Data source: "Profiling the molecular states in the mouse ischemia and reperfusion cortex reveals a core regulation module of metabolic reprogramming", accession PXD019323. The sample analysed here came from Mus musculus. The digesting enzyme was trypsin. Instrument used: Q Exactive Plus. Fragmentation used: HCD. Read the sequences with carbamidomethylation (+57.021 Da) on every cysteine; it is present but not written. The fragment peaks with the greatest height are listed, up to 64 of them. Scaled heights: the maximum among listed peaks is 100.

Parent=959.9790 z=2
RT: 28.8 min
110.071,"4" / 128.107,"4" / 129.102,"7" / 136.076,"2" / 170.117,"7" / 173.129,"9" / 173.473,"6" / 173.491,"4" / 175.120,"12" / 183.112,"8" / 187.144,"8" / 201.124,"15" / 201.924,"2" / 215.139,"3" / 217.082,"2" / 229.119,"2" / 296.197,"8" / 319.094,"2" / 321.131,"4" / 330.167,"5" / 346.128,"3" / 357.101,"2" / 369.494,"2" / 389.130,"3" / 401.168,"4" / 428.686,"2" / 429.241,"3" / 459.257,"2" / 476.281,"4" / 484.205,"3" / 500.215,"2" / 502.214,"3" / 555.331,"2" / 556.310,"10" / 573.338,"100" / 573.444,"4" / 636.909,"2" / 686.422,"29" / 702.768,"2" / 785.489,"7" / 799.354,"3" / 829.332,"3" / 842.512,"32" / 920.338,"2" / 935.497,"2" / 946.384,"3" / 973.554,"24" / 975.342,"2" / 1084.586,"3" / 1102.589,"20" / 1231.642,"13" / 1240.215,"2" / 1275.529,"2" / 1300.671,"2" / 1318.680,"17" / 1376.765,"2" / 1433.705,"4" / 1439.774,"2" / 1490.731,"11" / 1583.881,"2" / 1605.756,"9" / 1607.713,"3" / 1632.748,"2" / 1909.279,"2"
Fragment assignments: 173.129 = a(2); 175.120 = y(1); 183.112 = b(2)-18; 187.144 = int(TL-28); 201.124 = b(2); 215.139 = int(TL); 217.082 = int(SE); 229.119 = int(LD); 296.197 = b(3)-18; 330.167 = int(TLD); 346.128 = int(SEE); 389.130 = int(GDSE); 401.168 = int(LDGD); 429.241 = b(4); 459.257 = y(3)-17; 476.281 = y(3); 555.331 = y(4)-18; 556.310 = y(4)-17; 573.338 = y(4); 686.422 = y(5); 785.489 = y(6); 799.354 = b(8)-18; 842.512 = y(7); 973.554 = y(8); 1084.586 = y(9)-18; 1102.589 = y(9); 1231.642 = y(10); 1300.671 = y(11)-18; 1318.680 = y(11); 1433.705 = y(12); 1490.731 = y(13); 1605.756 = y(14)
Call: VTLDGDSEEMGVIPSK[hydroxyisobutyryl]R (90%)
Mods: hydroxyisobutyrylation on K16
Chemical formula: C80H135N21O31S
Monoisotopic mass: 1917.9354 Da
Cleavages seen: 14 of 16
Protein match: Disks large homolog 2 (Dlg2, Q91XM9)
Neutral mass: 1917.943 Da
Order taken from the database: V1-T2, S15-K16